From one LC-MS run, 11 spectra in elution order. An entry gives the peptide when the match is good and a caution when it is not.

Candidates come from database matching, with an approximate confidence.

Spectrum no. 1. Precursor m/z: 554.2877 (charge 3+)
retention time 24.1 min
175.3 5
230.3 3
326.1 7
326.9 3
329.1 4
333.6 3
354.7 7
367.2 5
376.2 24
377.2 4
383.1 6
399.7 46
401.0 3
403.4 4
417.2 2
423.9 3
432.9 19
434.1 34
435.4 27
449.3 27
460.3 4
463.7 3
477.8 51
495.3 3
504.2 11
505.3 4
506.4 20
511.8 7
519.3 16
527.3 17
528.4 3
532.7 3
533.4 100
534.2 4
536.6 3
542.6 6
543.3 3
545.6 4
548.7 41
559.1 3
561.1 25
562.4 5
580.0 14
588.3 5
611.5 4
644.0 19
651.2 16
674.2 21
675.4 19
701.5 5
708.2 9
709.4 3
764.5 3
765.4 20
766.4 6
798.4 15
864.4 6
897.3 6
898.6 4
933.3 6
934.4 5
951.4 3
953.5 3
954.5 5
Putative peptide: unassigned
Precursor neutral mass: 1659.841 Da

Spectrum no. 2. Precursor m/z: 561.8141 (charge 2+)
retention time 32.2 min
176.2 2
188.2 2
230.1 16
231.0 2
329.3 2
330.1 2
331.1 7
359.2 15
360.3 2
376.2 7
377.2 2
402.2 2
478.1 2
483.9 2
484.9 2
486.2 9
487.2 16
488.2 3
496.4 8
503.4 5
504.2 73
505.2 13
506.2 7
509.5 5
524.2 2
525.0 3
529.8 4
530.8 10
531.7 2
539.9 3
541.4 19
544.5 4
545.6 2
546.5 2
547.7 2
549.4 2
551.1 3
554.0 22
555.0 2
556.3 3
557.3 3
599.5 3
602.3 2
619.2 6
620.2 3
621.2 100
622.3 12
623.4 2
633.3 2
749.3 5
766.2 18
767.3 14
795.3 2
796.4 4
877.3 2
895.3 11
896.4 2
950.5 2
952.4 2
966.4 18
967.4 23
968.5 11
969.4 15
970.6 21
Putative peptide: no peptide assigned
Precursor neutral mass: 1121.614 Da

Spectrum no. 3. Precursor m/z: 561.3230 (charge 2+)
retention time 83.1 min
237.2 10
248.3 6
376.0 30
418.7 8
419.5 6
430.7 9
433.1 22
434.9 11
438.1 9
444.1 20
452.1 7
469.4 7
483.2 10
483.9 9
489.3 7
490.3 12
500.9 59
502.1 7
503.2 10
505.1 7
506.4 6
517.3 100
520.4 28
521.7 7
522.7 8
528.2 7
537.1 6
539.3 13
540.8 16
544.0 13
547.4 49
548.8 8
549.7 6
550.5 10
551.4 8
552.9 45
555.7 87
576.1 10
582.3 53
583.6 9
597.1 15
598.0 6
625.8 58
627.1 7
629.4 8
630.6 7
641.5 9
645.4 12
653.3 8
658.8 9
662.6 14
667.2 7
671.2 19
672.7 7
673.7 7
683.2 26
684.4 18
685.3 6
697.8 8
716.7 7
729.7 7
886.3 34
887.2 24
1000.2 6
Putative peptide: no confident match
Precursor neutral mass: 1120.631 Da

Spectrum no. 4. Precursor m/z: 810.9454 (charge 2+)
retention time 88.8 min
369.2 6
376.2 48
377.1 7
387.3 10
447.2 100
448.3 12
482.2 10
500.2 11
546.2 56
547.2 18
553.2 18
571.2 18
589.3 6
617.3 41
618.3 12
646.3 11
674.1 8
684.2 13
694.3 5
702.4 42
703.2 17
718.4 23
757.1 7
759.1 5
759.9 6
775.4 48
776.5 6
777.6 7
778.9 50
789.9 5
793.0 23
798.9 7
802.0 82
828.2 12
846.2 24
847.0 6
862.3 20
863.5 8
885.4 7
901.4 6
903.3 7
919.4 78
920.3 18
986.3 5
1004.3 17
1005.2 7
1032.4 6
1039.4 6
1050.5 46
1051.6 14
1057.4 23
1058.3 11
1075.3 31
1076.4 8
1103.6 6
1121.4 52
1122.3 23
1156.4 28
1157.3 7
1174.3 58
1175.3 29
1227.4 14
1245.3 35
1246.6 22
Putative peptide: (tmt)-SEEAVGTEAAAK(tmt) - 65%
Precursor neutral mass: 1619.876 Da
Marked peaks:
376.2 → y1
377.1 → y1 iso1
447.2 → y2
448.3 → y2 iso1
500.2 → y3-H2O
571.2 → y4-H2O
589.3 → y4
646.3 → b4
718.4 → y5
802.0 → precursor-H2O^2
903.3 → b7
1004.3 → a8
1032.4 → b8
1156.4 → b10-H2O
1174.3 → b10
1227.4 → b11-H2O
1245.3 → b11

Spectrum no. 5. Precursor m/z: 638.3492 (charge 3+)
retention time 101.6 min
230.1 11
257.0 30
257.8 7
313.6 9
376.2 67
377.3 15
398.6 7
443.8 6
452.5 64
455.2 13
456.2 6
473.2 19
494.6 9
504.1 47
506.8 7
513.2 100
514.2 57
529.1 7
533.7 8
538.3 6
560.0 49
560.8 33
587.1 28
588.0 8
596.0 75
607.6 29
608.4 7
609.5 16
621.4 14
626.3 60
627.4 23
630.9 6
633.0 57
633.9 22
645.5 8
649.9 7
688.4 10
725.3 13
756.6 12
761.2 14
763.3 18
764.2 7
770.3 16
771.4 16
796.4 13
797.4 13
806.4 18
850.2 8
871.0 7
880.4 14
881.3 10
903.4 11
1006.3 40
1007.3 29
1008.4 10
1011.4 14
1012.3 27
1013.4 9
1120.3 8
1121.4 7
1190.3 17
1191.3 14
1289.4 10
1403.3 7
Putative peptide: unknown
Precursor neutral mass: 1912.026 Da

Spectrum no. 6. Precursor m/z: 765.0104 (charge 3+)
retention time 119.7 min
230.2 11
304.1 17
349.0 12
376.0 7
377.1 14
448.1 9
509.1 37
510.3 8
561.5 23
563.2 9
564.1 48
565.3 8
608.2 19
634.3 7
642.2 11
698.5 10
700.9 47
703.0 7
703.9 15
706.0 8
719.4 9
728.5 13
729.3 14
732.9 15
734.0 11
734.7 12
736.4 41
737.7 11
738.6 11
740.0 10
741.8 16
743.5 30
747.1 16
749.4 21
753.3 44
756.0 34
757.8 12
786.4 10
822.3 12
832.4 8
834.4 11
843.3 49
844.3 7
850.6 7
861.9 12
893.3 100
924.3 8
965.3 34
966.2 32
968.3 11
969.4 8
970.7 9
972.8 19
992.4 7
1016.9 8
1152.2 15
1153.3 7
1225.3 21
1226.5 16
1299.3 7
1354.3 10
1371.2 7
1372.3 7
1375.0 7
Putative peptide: (tmt)-DVC(cam)SDC(cam)TSFVADVVC(cam)SSR - 90%
Explained intensity: 35%
Cleavages seen: 7 of 17
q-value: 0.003
Protein: Protein spire homolog 2 (Spire2, Q8K1S6)
Location: 671-688
Precursor neutral mass: 2292.009 Da
Marked peaks:
349.0 → y3
509.1 → y4
510.3 → y4 iso1
608.2 → y5
642.2 → b9-H2O^2
700.9 → b10^2
736.4 → b11^2
822.3 → y7
834.4 → b13-H2O^2
843.3 → b13^2
893.3 → y8
972.8 → b15^2
992.4 → y9
1016.9 → b16^2

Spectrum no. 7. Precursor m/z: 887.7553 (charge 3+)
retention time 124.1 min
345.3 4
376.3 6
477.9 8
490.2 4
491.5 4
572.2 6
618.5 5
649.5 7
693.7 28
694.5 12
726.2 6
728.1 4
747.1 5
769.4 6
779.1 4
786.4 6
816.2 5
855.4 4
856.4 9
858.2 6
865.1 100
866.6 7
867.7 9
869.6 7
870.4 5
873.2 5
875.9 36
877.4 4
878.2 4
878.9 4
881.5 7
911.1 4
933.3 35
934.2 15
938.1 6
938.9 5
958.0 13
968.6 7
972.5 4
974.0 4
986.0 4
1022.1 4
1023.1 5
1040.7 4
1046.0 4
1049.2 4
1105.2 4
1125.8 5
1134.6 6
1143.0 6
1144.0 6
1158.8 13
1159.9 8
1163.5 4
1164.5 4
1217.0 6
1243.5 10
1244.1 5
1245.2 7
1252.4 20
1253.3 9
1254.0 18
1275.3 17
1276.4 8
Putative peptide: unidentified
Precursor neutral mass: 2660.244 Da

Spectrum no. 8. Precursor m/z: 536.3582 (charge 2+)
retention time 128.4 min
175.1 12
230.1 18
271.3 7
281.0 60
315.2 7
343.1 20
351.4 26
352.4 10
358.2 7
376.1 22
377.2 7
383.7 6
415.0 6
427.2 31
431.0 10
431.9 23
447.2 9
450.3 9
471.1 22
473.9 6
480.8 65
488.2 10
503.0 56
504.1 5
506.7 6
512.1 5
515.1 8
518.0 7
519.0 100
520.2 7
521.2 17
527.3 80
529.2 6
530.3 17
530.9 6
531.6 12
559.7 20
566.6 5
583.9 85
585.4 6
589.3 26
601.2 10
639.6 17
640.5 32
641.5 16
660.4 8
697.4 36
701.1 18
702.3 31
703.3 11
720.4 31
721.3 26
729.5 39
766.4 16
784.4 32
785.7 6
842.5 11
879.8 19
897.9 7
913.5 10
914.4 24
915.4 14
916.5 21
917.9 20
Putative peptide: (tmt)-LQILSLR - 40%; else (tmt)-LQIISLR - 40%
Leucine and isoleucine cannot be told apart here.
Precursor neutral mass: 1070.702 Da
Marked peaks (first sequence):
175.1 → y1
315.2 → a1
343.1 → b1
358.2 → y3-NH3
471.1 → b2
488.2 → y4
527.3 → precursor-H2O^2
601.2 → y5
697.4 → b4
729.5 → y6
766.4 → b5-H2O
784.4 → b5

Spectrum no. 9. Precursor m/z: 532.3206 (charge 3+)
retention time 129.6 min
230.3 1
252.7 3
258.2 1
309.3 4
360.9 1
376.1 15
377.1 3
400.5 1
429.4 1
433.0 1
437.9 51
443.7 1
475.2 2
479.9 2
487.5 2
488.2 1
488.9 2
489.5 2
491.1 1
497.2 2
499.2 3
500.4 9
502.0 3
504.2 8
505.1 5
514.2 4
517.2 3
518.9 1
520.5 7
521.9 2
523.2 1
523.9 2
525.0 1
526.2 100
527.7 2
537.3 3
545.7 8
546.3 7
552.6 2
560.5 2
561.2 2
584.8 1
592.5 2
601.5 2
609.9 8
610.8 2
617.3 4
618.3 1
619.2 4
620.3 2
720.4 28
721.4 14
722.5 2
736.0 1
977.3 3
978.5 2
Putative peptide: (tmt)-YLLTPC(cam)LQK(tmt) selected as M+1 - 75%
Precursor neutral mass: 1593.940 Da (M+1 peak)
Marked peaks:
252.7 → y2^2
309.3 → y3^2
376.1 → y1
377.1 → y1 iso1
437.9 → y5^2
504.2 → y2
526.2 → precursor-H2O^3
545.7 → b7^2
609.9 → b8^2
617.3 → y3
618.3 → y3 iso1
619.2 → b3
620.3 → b3 iso1
720.4 → b4
721.4 → b4 iso1
977.3 → b6
978.5 → b6 iso1

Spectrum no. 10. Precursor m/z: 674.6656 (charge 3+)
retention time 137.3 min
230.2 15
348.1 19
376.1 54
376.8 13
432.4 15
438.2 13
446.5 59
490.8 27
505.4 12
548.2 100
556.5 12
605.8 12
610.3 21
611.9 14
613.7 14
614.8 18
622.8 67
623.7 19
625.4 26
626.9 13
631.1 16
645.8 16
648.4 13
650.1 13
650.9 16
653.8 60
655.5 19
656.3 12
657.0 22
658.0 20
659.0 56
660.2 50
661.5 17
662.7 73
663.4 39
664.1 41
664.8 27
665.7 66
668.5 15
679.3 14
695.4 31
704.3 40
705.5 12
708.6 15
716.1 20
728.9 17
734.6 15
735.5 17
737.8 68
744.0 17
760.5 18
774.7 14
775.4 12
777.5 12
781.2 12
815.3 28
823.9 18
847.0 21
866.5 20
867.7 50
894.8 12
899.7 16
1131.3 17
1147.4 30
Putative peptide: no confident match
Precursor neutral mass: 2020.975 Da

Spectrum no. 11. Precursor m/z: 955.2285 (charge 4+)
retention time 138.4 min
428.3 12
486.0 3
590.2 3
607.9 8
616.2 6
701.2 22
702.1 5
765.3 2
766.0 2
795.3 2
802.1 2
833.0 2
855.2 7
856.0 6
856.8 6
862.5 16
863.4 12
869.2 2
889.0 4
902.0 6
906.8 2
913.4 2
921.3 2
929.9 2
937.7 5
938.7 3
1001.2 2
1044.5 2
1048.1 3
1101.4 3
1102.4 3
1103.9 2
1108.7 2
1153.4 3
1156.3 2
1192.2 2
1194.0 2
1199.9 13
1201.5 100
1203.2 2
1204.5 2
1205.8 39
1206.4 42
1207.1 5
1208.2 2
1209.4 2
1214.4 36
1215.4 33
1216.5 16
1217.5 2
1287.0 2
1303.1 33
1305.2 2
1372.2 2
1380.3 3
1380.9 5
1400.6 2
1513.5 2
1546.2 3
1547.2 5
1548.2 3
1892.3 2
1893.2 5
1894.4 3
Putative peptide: none found
Precursor neutral mass: 3816.885 Da

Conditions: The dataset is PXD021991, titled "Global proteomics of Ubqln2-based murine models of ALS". The study's record names Homo sapiens and Mus musculus. Experimental condition: material: hippocampus; tmt channels: Ubqln2 knockout and wild type littermates mixed; method: TMT10-plex SPS-MS3, Orbitrap Fusion; fraction: 12. Peptides were produced with trypsin as the protease. Ion dissociation was performed by CID. Fragment tolerance: 0.5 m/z.